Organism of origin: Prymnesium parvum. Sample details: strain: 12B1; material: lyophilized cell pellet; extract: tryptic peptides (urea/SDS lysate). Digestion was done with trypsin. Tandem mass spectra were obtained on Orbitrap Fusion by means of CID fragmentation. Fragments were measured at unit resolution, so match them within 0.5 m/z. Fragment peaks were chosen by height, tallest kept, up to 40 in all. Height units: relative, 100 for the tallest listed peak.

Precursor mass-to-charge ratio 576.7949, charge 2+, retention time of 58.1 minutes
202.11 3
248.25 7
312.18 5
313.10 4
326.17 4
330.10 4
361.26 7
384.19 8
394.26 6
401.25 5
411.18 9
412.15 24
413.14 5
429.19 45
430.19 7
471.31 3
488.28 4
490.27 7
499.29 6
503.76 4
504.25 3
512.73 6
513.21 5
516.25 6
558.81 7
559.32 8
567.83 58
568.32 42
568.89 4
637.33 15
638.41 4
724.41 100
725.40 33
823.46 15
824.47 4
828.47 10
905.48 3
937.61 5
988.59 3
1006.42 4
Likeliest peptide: AGSNVSFELTK
Probability: 0.99
Matched intensity: 78%; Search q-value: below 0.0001; Source protein: DNA/RNA-binding protein Alba-like domain-containing protein (AB1Y20_000557, A0AB34KAF1); Location: 153-163; Taxon: Prymnesium parvum; Neutral mass: 1151.575 Da; Order not fixed by the main ion series: A1-G2
What each peak is: 248.25 is y2, 361.26 is y3, 490.27 is y4, 637.33 is y5, 724.41 is y6, 823.46 is y7, 937.61 is y8, 512.73 is y9^2, 330.10 is b4, 429.19 is b5, 516.25 is b6, 905.48 is b9, 1006.42 is b10, 312.18 is b4-18, 411.18 is b5-18, 412.15 is b5-17, 499.29 is b6-17, 988.59 is b10-18, 401.25 is a5, 488.28 is a6, 567.83 is parent-18^2, 413.14 is b5-17 M+1, 430.19 is b5 M+1, 638.41 is y5 M+1, 725.40 is y6 M+1, 824.47 is y7 M+1